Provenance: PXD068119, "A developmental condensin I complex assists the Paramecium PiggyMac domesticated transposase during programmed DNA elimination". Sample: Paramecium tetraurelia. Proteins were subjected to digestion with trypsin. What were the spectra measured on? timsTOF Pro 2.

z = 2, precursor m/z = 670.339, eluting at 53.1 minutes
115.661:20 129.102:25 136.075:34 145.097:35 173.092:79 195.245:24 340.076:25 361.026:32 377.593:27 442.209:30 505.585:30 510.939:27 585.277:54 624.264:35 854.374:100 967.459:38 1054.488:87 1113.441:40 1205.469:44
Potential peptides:
#1 TALSIC(cam)ELNYR: 90%
PTMs: carbamidomethylation on C6 | Molecular formula: C57H94N16O19S | Protein's organism: Paramecium tetraurelia | Order not shown by the fragments: T1-A2, C6-R11
Annotated peaks: y6 = 854.37, y8 = 1054.49, b2 = 173.09, y7 = 967.46, a2 = 145.10, imm Y = 136.08